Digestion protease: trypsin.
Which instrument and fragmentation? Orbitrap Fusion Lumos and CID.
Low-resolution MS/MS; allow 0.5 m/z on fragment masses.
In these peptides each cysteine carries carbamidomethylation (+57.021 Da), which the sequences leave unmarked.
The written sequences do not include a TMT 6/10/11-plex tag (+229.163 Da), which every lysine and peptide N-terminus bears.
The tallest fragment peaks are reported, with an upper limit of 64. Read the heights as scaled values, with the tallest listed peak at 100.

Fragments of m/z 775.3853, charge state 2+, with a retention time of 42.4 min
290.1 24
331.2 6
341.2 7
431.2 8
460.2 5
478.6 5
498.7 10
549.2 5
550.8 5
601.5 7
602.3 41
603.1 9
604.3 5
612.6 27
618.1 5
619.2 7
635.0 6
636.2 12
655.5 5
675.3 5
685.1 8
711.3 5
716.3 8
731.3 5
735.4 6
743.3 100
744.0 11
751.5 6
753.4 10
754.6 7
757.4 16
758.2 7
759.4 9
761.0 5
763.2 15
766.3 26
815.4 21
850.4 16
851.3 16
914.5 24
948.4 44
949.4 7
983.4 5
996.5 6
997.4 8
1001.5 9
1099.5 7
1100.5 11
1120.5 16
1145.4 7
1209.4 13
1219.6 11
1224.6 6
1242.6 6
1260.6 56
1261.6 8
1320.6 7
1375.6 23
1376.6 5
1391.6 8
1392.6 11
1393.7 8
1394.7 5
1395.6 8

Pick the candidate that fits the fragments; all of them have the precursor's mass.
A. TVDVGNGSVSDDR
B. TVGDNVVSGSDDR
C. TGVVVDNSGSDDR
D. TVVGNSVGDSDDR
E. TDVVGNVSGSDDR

B
b and y ions that find a matching peak: 9 for A, 16 for B, 11 for C, 9 for D and 12 for E.

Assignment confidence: 99%
Fragment assignments:
mz,ion
290.1,y2
331.2,b1
549.2,y5
602.3,b4
618.1,y6-18
619.2,y6-17
636.2,y6
716.3,b5
735.4,y7
766.3,precursor-18^2+
815.4,b6
914.5,b7
948.4,y9
949.4,y9 iso1
1001.5,b8
1120.5,y11
1145.4,b10
1219.6,y12
1242.6,b11-18
1260.6,b11
1261.6,b11 iso1
1375.6,b12
1376.6,b12 iso1